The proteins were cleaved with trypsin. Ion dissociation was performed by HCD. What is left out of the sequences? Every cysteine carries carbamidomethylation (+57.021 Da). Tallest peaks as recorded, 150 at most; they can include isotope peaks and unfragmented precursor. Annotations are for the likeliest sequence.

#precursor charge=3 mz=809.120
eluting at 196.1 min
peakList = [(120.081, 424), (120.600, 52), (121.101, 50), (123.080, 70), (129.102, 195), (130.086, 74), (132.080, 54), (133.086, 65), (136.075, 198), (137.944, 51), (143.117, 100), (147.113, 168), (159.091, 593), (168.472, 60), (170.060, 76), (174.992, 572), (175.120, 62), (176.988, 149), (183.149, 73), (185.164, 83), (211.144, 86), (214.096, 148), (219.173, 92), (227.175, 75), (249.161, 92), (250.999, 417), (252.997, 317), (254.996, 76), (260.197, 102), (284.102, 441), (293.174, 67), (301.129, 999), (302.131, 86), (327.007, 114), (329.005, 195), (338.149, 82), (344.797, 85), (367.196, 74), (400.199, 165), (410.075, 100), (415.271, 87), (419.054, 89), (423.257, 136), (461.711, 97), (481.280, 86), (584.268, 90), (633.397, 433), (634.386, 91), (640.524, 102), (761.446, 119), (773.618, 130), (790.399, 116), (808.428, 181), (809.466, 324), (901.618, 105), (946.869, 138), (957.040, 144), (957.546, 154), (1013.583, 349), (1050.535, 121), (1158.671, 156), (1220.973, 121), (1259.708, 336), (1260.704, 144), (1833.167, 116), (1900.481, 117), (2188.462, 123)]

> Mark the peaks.
120.081 immonium F, 129.102 y1-H2O, 130.086 y1-NH3, 136.075 immonium Y, 147.113 y1, 159.091 immonium W, 183.149 PI-CO internal, 211.144 PI internal, 227.175 LL internal, 260.197 y2, 284.102 b2-NH3, 301.129 b2, 302.131 b2 isotope, 400.199 b3, 423.257 y3, 633.397 y5, 761.446 y6, 957.040 y17++, 957.546 y17++ isotope, 1013.583 y18++, 1158.671 y9, 1259.708 y10, 1260.704 y10 isotope

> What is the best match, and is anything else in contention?
WNVLGLQ[Deamidated]GALLTHFLQPIYLK
Match probability: 0.99

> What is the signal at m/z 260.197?
That's y2 at m/z 260.197, in other words the last 2 residues (LK), charge 1+.

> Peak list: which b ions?
b2 and b3.

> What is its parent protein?
Double-stranded RNA-specific adenosine deaminase (ADAR, P55265), residues 1043 to 1063.

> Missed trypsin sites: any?
Zero.